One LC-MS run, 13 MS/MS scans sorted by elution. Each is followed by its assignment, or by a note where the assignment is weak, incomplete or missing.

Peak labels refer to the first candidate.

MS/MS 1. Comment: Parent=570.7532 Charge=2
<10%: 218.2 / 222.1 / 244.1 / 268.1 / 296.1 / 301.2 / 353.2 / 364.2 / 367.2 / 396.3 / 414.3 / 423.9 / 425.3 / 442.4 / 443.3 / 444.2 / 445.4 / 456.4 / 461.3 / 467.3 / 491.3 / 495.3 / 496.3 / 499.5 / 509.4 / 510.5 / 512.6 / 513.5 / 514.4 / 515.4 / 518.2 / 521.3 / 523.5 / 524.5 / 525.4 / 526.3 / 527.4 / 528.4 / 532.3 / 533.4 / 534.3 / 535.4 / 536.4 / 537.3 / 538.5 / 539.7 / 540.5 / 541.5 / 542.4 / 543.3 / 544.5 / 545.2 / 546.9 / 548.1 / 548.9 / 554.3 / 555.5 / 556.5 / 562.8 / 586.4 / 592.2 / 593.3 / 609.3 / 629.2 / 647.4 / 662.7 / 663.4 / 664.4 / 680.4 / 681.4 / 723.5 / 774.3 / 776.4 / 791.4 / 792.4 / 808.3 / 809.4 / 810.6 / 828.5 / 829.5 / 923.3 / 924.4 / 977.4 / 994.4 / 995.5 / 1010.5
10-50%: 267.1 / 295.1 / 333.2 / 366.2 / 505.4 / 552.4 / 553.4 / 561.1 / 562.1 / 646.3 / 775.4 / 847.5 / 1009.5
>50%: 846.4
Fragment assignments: y2 +AK at 218.2; y3 +N[Deamidated] at 333.2; y4 +Q at 461.3; y5 +A at 532.3; y6 +N at 646.3; y7 +E at 775.4; y8 +A at 846.4; y9 +Y at 1009.5; y9^2+ at 505.4; b2 +MY at 295.1; b3 +A at 366.2; b4 +E at 495.3; b5 +N at 609.3; b6 +A at 680.4; b7 +Q at 808.3; b8 +N[Deamidated] at 923.3; b9 +A at 994.4; y4-18 at 443.3; y4-17 at 444.2; y8-17 at 829.5; b5-17 at 592.2; b6-17 at 663.4; b7-17 at 791.4; a2 at 267.1; a4 at 467.3; parent-18^2+ at 562.1; b3 13C at 367.2; b4 13C at 496.3; y5 13C at 533.4; b5-17 13C at 593.3; y6 13C at 647.4; b6-17 13C at 664.4; b6 13C at 681.4; y7 13C at 776.4; b7-17 13C at 792.4; b7 13C at 809.4; y8 13C at 847.5; b8 13C at 924.4; b9 13C at 995.5; y9 13C at 1010.5
Suggested sequence: MYAENAQN[Deamidated]AK
Estimated confidence: good, 90%
Alternatives: MYAENAQ[Deamidated]NAK - speculative, 5%
The site of the modification is ambiguous.
Molecular formula: C47H73N13O18S; Precursor mass error: +0.1 ppm; Organism: Butyrivibrio fibrisolvens; Order taken from the database: none

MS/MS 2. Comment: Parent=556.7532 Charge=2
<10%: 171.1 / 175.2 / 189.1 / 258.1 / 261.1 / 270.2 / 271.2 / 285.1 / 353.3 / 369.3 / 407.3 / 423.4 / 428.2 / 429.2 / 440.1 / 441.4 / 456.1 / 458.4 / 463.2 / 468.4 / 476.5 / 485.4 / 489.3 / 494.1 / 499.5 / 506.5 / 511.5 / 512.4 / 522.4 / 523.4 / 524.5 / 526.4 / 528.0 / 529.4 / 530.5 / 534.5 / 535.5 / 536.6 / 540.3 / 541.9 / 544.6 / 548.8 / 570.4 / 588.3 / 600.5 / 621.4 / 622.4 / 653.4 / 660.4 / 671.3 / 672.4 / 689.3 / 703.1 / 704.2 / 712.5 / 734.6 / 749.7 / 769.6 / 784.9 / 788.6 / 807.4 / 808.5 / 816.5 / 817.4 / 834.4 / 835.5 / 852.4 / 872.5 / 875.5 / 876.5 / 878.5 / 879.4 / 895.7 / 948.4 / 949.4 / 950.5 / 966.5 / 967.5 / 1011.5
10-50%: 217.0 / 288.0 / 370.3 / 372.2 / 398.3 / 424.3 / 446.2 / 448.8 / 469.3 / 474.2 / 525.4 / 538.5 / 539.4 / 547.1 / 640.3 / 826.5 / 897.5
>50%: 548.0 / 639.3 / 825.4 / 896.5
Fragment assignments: y2 +NK at 261.1; y3 +Y at 424.3; y4 +T at 525.4; y5 +N at 639.3; y6 +W at 825.4; y7 +A at 896.5; y7^2+ at 448.8; y8 +N[Deamidated] at 1011.5; b2 +TN[Deamidated] at 217.0; b3 +A at 288.0; b4 +W at 474.2; b5 +N at 588.3; b6 +T at 689.3; b7 +Y at 852.4; b8 +N at 966.5; y5-18 at 621.4; y5-17 at 622.4; y6-18 at 807.4; y7-18 at 878.5; y7-17 at 879.4; b3-18 at 270.2; b6-18 at 671.3; b7-18 at 834.4; b8-18 at 948.4; a2 at 189.1; parent-18^2+ at 548.0; y4 13C at 526.4; y5 13C at 640.3; y6 13C at 826.5; y7 13C at 897.5
Suggested sequence: TN[Deamidated]AWNTYNK
Estimated confidence: firm, 98%
Molecular formula: C49H69N13O17; Precursor mass error: -1.4 ppm; Organism: Butyrivibrio fibrisolvens; Order taken from the database: none

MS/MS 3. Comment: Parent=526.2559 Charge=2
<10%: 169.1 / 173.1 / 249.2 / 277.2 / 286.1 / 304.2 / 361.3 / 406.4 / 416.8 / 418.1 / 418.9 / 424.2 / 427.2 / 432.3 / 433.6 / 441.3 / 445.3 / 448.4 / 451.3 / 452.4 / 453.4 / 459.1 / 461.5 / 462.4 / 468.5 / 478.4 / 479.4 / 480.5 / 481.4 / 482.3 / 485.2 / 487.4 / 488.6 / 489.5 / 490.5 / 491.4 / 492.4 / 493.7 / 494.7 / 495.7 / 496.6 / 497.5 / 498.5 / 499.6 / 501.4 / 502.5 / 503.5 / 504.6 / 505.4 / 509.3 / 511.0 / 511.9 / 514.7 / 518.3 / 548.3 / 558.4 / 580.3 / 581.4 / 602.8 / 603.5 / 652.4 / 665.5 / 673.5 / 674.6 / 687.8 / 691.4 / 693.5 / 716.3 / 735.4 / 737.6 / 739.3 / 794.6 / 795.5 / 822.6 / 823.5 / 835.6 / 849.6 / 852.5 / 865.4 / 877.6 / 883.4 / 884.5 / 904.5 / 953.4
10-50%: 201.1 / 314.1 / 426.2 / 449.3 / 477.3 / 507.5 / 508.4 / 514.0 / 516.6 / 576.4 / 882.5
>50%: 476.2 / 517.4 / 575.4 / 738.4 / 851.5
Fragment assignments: y2 +ER at 304.2; y3 +G at 361.3; y4 +N[Deamidated] at 476.2; y5 +V at 575.4; y6 +Y at 738.4; y7 +L at 851.5; y7^2+ at 426.2; b2 +AE at 201.1; b3 +L at 314.1; b6 +YVN[Deamidated] at 691.4; a2 at 173.1; a4 at 449.3; a5 at 548.3; parent-18^2+ at 517.4; y6 13C at 739.3; y7 13C at 852.5
Suggested sequence: AELYVN[Deamidated]GER
Estimated confidence: firm, 99%
Molecular formula: C45H70N12O17; Precursor mass error: -0.9 ppm; Organism: Butyrivibrio fibrisolvens; Order taken from the database: A1-E2, E8-R9

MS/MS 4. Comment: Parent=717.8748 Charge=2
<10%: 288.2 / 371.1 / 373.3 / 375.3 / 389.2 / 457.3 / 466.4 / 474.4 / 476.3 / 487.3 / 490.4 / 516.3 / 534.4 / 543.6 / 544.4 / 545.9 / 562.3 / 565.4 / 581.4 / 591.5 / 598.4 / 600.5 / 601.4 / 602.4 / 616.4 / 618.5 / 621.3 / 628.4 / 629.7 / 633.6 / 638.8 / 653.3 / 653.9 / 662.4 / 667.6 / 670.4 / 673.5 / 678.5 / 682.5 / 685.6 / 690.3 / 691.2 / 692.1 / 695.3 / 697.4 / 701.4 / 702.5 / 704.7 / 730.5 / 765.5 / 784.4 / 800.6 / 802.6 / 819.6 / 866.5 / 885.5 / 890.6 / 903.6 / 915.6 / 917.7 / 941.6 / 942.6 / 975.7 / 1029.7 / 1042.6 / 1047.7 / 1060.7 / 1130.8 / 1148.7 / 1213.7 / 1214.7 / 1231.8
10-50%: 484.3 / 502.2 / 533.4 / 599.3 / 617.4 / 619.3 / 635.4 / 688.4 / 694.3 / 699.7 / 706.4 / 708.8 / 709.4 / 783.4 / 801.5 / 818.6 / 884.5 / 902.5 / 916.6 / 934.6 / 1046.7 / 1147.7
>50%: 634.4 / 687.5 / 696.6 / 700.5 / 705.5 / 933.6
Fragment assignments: y3 +K[Carbamyl]GK at 375.3; y4 +T at 476.3; y5 +G at 533.4; y6 +T at 634.4; y7 +A at 705.5; y8 +L at 818.6; y9 +D at 933.6; y10 +L at 1046.7; y11 +T at 1147.7; b3 +TGE at 288.2; b4 +T at 389.2; b5 +L at 502.2; b6 +D at 617.4; b7 +L at 730.5; b8 +A at 801.5; b9 +T at 902.5; b11 +GT at 1060.7; b12 +K[Carbamyl] at 1231.8; y5-17 at 516.3; y8-18 at 800.6; y9-18 at 915.6; y9-17 at 916.6; y10-17 at 1029.7; b5-18 at 484.3; b6-18 at 599.3; b8-18 at 783.4; b9-18 at 884.5; b10-18 at 941.6; b11-18 at 1042.6; b12-18 at 1213.7; a5 at 474.4; parent-18^2+ at 708.8; y5 13C at 534.4; b6-18 13C at 600.5; b6 13C at 618.5; y6 13C at 635.4; y7 13C at 706.4; b8-18 13C at 784.4; b8 13C at 802.6; y8 13C at 819.6; b9-18 13C at 885.5; b9 13C at 903.6; y9-17 13C at 917.7; y9 13C at 934.6; b10-18 13C at 942.6; y10 13C at 1047.7; y11 13C at 1148.7
Suggested sequence: TGETLDLATGTK[Carbamyl]GK
Estimated confidence: good, 90%
Molecular formula: C59H103N17O24; Precursor mass error: -0.8 ppm; Organism: Butyrivibrio fibrisolvens; Order taken from the database: T1-E3, G13-K14

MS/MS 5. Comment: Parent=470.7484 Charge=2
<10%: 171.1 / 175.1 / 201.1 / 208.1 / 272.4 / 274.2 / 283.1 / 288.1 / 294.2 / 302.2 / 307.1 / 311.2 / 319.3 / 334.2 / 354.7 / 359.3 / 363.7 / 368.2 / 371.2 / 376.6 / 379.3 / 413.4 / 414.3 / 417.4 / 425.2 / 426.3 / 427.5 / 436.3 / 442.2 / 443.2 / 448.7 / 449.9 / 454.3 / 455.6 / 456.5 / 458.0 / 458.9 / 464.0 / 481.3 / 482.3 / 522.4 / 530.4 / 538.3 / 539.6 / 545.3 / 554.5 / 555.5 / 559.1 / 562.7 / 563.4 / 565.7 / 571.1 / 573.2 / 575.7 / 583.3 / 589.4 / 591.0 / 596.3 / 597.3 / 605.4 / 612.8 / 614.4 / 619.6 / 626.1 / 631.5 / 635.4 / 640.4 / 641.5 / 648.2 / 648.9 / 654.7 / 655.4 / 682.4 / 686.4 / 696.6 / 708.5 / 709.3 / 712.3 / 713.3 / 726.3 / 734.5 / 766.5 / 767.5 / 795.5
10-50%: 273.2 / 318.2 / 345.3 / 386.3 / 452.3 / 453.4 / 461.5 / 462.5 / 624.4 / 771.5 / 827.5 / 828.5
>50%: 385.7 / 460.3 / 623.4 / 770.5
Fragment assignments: y3 +GLR at 345.3; y4 +N[Deamidated] at 460.3; y5 +Y at 623.4; y6 +F at 770.5; y6^2+ at 385.7; y7 +G at 827.5; y7^2+ at 414.3; b2 +LG at 171.1; b3 +F at 318.2; b4 +Y at 481.3; b5 +N[Deamidated] at 596.3; b7 +GL at 766.5; b6-18 at 635.4; b4 13C at 482.3; b5 13C at 597.3; y5 13C at 624.4; y6 13C at 771.5; y7 13C at 828.5
Suggested sequence: LGFYN[Deamidated]GLR
Estimated confidence: firm, 99%
Molecular formula: C44H65N11O12; Precursor mass error: +0.9 ppm; Organism: Butyrivibrio fibrisolvens; Order taken from the database: G6-L7

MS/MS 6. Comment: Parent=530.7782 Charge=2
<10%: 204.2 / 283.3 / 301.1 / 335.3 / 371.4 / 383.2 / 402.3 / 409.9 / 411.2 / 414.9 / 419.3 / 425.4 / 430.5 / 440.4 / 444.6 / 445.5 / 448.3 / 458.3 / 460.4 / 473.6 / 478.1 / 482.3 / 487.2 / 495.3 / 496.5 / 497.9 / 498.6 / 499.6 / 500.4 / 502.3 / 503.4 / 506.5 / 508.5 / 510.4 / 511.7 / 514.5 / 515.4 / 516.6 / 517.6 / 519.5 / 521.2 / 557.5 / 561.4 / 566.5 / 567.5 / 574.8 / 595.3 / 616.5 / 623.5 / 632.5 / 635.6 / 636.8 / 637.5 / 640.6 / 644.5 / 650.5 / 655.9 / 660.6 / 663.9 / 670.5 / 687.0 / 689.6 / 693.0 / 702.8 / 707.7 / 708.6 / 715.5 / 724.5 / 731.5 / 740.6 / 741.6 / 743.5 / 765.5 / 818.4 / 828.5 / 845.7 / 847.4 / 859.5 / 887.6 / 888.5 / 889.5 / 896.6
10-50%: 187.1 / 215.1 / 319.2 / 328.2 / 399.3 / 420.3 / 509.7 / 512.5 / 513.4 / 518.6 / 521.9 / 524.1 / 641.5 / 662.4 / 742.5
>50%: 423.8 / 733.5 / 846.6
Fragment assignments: y2 +GK at 204.2; y3 +N[Deamidated] at 319.2; y4 +T at 420.3; y6 +EL at 662.4; y7 +A at 733.5; y8 +I at 846.6; y8^2+ at 423.8; b2 +DV at 215.1; b3 +I at 328.2; b4 +A at 399.3; b6 +EL at 641.5; b7 +T at 742.5; y4-18 at 402.3; y5-18 at 515.4; y8-18 at 828.5; b7-18 at 724.5; a2 or y2-17 at 187.1; parent-18^2+ at 521.9; y5-18 13C at 516.6; b7 13C at 743.5; y8 13C at 847.4
Suggested sequence: DVIAELTN[Deamidated]GK
Estimated confidence: firm, 98%
Molecular formula: C45H77N11O18; Precursor mass error: -2.8 ppm; Organism: Butyrivibrio fibrisolvens; Order taken from the database: D1-V2, E5-L6, G9-K10

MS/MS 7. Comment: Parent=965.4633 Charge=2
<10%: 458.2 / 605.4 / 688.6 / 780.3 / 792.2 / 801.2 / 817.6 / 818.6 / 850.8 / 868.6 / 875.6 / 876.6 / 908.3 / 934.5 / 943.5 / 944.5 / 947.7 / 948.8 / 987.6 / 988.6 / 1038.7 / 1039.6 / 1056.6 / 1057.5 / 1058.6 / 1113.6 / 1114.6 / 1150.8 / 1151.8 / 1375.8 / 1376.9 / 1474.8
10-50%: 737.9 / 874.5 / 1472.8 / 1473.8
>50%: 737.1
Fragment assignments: y5 at 605.4; y7 +PD at 817.6; y8 +G at 874.5; y9 +L at 987.6; y10 +Y at 1150.8; y13 +PPQ at 1472.8; y13^2+ at 737.1; b4 at 458.2; b8 at 943.5; b9 +L at 1056.6; b10 +G at 1113.6; y7 13C at 818.6; y8 13C at 875.6; y9 13C at 988.6; b9 13C at 1057.5; b10 13C at 1114.6; y10 13C at 1151.8; y13 13C at 1473.8
Suggested sequence: NDVQ[Deamidated]PPQYLGPDSTIER
Estimated confidence: tentative, 55%
Alternatives: N[Deamidated]DVQPPQYLGPDSTIER - speculative, 35%
The site of the modification is ambiguous.
Organism: Butyrivibrio fibrisolvens

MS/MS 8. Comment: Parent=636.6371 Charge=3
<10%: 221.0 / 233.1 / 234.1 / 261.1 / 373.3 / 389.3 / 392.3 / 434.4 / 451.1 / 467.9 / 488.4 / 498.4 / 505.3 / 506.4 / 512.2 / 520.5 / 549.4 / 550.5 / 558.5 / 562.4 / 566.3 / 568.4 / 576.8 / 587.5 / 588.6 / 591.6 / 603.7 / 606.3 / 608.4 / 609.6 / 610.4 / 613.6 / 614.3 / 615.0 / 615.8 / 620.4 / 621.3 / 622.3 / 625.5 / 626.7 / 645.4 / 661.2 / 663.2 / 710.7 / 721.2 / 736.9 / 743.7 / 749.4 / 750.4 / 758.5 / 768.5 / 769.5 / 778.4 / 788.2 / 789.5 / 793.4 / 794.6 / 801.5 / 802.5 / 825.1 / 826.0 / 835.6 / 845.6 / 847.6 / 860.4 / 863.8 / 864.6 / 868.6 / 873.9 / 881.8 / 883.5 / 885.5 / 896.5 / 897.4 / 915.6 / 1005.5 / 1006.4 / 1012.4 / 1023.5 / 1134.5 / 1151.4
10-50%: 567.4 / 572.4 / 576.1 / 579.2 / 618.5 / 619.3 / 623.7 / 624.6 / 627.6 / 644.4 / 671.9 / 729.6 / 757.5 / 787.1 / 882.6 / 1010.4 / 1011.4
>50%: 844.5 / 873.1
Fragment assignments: y3 +LLK at 373.3; y4 +D at 488.4; y5 +V at 587.5; y6 +G at 644.4; y7 +I at 757.5; y8 +Q at 885.5; y12^2+ at 671.9; y13^2+ +D at 729.6; y14^2+ +D at 787.1; y15^2+ +N[Deamidated] at 844.5; y16^2+ +G at 873.1; b2 +YG at 221.0; b4 +N[Deamidated]D at 451.1; b5 +D at 566.3; b9 at 1023.5; b9^2+ at 512.2; b10 +Q at 1151.4; b10^2+ at 576.1; b10-18^2+ at 567.4; b11-18^2+ at 623.7; y6 13C at 645.4; y7 13C at 758.5
Suggested sequence: YGN[Deamidated]DDDRADQIGVDLLK
Estimated confidence: firm, 98%
Molecular formula: C80H126N22O32; Precursor mass error: -0.7 ppm; Organism: Butyrivibrio fibrisolvens; Order taken from the database: D6-D9, L15-K17

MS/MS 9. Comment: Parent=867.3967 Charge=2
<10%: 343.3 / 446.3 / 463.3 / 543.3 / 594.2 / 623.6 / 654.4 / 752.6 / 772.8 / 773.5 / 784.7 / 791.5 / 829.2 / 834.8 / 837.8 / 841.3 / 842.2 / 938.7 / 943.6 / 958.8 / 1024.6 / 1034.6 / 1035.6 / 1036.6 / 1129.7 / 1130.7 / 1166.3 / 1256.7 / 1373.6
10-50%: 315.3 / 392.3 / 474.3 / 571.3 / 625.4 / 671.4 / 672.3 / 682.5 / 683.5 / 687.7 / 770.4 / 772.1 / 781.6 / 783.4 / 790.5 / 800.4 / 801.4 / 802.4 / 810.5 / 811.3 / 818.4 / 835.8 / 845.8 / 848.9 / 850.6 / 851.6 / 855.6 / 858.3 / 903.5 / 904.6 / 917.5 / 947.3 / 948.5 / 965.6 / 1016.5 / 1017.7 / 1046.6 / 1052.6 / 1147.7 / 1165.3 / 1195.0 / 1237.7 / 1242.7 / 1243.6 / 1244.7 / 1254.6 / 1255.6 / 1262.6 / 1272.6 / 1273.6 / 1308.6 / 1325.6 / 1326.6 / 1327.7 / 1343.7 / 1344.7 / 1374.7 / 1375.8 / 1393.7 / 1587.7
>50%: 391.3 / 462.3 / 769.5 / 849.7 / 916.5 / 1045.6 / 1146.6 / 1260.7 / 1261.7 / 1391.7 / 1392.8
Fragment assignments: y3 +PFK at 391.3; y4 +A at 462.3; y5 +Y at 625.4; y6 +G at 682.5; y7 +S at 769.5; y8 +F at 916.5; y9 +E at 1045.6; y10 +T at 1146.6; y11 +N at 1260.7; y12 +M at 1391.7; y14^2+ +GI at 781.6; b4 at 343.3; b5 +M at 474.3; b8 +NTE at 818.4; b9 +F at 965.6; b10 +S at 1052.6; b12 +GY at 1272.6; b13 +A at 1343.7; b15 +PF at 1587.7; y11-18 at 1242.7; y11-17 at 1243.6; y12-17 at 1374.7; b6-17 at 571.3; b7-18 at 671.4; b7-17 at 672.3; b8-18 at 800.4; b8-17 at 801.4; b9-17 at 948.5; b10-18 at 1034.6; b12-18 at 1254.6; b12-17 at 1255.6; b13-18 at 1325.6; b13-17 at 1326.6; a4 at 315.3; a5 at 446.3; parent-18^2+ at 858.3; y3 13C at 392.3; y4 13C at 463.3; y6 13C at 683.5; y7 13C at 770.4; b8-17 13C at 802.4; y8 13C at 917.5; y9 13C at 1046.6; y10 13C at 1147.7; y11-17 13C at 1244.7; b12-17 13C at 1256.7; y11 13C at 1261.7; b12 13C at 1273.6; b13-17 13C at 1327.7; b13 13C at 1344.7; y12-17 13C at 1375.8; y12 13C at 1392.8
Suggested sequence: GN[Deamidated]GIMNTEFSGYAPFK
Estimated confidence: good, 95%
Molecular formula: C78H112N18O25S; Precursor mass error: +1.3 ppm; Organism: Butyrivibrio fibrisolvens; Order taken from the database: G1-N2, G3-I4, P14-F15

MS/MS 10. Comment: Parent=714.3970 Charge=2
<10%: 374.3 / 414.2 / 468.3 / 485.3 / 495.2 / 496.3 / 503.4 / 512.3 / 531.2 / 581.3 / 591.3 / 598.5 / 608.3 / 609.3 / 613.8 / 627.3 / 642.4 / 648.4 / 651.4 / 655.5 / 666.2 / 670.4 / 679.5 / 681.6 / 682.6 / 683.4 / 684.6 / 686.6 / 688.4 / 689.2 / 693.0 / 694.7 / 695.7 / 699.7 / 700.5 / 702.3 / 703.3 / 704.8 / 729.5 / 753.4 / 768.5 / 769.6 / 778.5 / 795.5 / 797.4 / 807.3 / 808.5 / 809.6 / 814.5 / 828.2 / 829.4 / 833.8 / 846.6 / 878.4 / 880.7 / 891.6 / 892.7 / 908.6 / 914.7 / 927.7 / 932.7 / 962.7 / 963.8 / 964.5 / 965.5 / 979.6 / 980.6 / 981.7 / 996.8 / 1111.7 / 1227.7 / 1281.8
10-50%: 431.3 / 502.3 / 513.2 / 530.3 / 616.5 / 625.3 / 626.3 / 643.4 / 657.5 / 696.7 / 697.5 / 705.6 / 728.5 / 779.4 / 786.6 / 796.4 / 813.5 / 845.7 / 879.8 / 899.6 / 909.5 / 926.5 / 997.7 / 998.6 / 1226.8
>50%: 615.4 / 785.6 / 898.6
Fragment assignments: y3 +NIK at 374.3; y5 +AG at 502.3; y6 +I at 615.4; y7 +I at 728.5; y8 +G at 785.6; y9 +L at 898.6; y10 +V at 997.7; y11 +N at 1111.7; y12 +N[Deamidated] at 1226.8; y13^2+ +S at 657.5; b5 at 530.3; b6 +L at 643.4; b7 +G at 700.5; b8 +I at 813.5; b9 +I at 926.5; b13 at 1281.8; y5-17 at 485.3; y8-17 at 768.5; b4-17 at 414.2; b5-18 at 512.3; b5-17 at 513.2; b6-18 at 625.3; b6-17 at 626.3; b7-17 at 683.4; b8-18 at 795.5; b8-17 at 796.4; b9-18 at 908.6; b9-17 at 909.5; b10-18 at 979.6; y4 or b4 at 431.3; y10-17 or b10-17 at 980.6; parent-18^2+ at 705.6; y5 13C at 503.4; b5 13C at 531.2; y6 13C at 616.5; b6-17 13C at 627.3; b7-17 13C at 684.6; y7 13C at 729.5; y8 13C at 786.6; b8-17 13C at 797.4; b8 13C at 814.5; y9 13C at 899.6; b9 13C at 927.7; y10 13C at 998.6; y12 13C at 1227.7
Suggested sequence: NSN[Deamidated]NVLGIIAGNIK
Estimated confidence: good, 85%
Alternatives: NSNN[Deamidated]VLGIIAGNIK - speculative, 10%
The site of the modification is ambiguous.
Molecular formula: C61H106N18O21; Precursor mass error: +1.0 ppm; Organism: Butyrivibrio fibrisolvens; Order taken from the database: A10-G11, N12-I13

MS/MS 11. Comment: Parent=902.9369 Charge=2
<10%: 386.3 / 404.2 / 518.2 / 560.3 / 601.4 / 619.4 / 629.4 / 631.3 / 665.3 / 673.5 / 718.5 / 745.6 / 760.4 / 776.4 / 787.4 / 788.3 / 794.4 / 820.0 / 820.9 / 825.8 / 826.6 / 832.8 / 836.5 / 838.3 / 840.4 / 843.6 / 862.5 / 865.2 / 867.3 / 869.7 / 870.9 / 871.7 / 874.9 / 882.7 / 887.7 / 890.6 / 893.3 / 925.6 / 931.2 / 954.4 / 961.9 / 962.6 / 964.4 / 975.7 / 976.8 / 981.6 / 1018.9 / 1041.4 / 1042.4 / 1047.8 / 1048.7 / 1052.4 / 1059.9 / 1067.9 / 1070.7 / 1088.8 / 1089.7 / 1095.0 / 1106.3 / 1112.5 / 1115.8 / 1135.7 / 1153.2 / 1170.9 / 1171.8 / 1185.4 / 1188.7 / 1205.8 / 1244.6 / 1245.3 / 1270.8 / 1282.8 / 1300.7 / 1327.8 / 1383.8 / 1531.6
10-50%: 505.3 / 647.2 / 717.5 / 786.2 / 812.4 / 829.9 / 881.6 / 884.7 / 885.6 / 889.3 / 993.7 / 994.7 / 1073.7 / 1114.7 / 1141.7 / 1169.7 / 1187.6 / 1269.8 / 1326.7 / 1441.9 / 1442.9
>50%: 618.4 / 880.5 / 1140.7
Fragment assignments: y3 +EQK at 404.2; y4 +T at 505.3; y5 +L at 618.4; y6 +V at 717.5; y7 +Y at 880.5; y8 +I at 993.7; y9 +F at 1140.7; y10 +E at 1269.8; y11 +G at 1326.7; y12 +N[Deamidated] at 1441.9; y13^2+ +E at 786.2; b6 at 665.3; b7 +F at 812.4; b8 +I at 925.6; b10 +YV at 1187.6; b11 +L at 1300.7; y3-18 at 386.3; y5-17 at 601.4; y7-18 at 862.5; y8-18 at 975.7; b5-18 at 518.2; b6-18 at 647.2; b7-18 at 794.4; b10-18 at 1169.7; b11-18 at 1282.8; b12-18 at 1383.8; y5 13C at 619.4; y6 13C at 718.5; y7 13C at 881.6; y8-18 13C at 976.8; y8 13C at 994.7; y9 13C at 1141.7; b10-18 13C at 1170.9; b10 13C at 1188.7; y10 13C at 1270.8; y11 13C at 1327.8; y12 13C at 1442.9
Suggested sequence: FSEN[Deamidated]GEFIYVLTEQK
Estimated confidence: firm, 98%
Molecular formula: C83H121N17O28; Precursor mass error: +1.4 ppm; Organism: Butyrivibrio fibrisolvens; Order taken from the database: F1-S2, E13-K15

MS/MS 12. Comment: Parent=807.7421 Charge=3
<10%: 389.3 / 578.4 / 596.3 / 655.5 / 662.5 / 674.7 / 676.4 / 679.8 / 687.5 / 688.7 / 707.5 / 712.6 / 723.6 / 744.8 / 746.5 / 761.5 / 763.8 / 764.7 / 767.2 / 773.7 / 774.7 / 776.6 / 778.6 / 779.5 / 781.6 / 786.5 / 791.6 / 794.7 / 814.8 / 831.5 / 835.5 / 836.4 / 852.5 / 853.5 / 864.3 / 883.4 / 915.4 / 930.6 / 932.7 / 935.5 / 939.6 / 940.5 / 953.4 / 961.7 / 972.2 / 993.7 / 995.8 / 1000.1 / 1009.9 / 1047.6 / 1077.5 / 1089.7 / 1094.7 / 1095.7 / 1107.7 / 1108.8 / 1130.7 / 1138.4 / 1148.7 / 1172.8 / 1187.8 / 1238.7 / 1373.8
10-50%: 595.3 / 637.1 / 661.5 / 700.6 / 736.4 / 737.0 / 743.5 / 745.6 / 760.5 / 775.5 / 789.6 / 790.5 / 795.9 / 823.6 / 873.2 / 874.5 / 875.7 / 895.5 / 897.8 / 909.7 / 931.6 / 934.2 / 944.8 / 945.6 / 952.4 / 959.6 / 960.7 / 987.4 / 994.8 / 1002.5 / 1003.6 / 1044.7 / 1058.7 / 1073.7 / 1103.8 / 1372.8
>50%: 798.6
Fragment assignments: y6 at 676.4; y7 +V at 775.5; y8 +V at 874.5; y9 +G at 931.6; y12^2+ +PML at 637.1; y13^2+ +T at 687.5; y15^2+ +TL at 794.7; b9 at 1047.6; b10 +T at 1148.7; b13^2+ +PML at 745.6; b15^2+ +GV at 823.6; b16^2+ +V at 873.2; b17^2+ +D at 930.6; b10-18 at 1130.7; b18^2+ or y18^2+ at 987.4; y10 or b19^2+ at 1044.7; y7 13C at 776.6; y9 13C at 932.7
Suggested sequence: VANYHFTTLTPMLGVVDLDDAK at M+1
Estimated confidence: firm, 99%
Molecular formula: C109H170N26O34S; Organism: Butyrivibrio fibrisolvens; Order taken from the database: V1-T7, T8-L9, P11-L13, L18-K22

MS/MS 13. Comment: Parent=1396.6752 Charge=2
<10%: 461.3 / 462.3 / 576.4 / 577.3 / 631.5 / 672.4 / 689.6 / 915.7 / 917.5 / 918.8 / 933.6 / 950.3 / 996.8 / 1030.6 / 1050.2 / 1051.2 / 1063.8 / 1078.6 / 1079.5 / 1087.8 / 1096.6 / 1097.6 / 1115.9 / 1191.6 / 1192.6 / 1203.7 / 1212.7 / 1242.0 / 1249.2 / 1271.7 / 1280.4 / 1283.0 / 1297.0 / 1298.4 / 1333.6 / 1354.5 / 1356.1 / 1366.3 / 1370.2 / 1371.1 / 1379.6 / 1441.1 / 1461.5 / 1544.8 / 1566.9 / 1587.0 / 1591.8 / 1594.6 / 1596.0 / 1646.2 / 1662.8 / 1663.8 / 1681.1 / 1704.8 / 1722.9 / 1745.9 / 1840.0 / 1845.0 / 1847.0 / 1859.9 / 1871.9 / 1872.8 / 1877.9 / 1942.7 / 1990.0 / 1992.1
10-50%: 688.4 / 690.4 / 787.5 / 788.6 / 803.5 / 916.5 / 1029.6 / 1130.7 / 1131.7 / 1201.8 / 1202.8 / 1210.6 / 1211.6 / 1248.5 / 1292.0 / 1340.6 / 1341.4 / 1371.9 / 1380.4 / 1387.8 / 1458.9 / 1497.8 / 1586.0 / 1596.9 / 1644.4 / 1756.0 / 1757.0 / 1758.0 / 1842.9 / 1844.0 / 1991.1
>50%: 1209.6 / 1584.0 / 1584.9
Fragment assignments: y7 at 631.5; y8 +G at 688.4; y9 +V at 787.5; y10 +E at 916.5; y11 +L at 1029.6; y12 +T at 1130.7; y13 +A at 1201.8; y16 +PVW at 1584.0; y18 +GD at 1756.0; y19 +S at 1842.9; y20 +F at 1990.0; y24^2+ at 1248.5; y25^2+ +S at 1292.0; b5 at 576.4; b6 +N at 690.4; b7 +L at 803.5; b11 at 1209.6; b14 +PVW at 1591.8; b15 +A at 1662.8; y16-17 at 1566.9; y17-18 at 1681.1; b6-18 at 672.4; b8-17 at 933.6; b11-18 at 1191.6; b11-17 at 1192.6; b16-18 at 1745.9; y8 13C at 689.6; y10 13C at 917.5; y11 13C at 1030.6; y12 13C at 1131.7; b11 13C at 1210.6; y16 13C at 1584.9; b15 13C at 1663.8; y19 13C at 1844.0
Suggested sequence: IPSYN[Deamidated]NLFSGDPVWATLEVGGLGGDGR
Estimated confidence: tentative, 60%
Alternatives: IPSYNN[Deamidated]LFSGDPVWATLEVGGLGGDGR - speculative, 35%
The site of the modification is ambiguous.
Organism: Butyrivibrio fibrisolvens

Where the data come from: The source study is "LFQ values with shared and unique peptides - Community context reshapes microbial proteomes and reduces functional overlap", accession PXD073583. The sample: medium: YCFA medium. Peptides were produced with trypsin as the protease. Fragmented using CID. Fragments were measured at unit resolution, so match them within 0.5 m/z.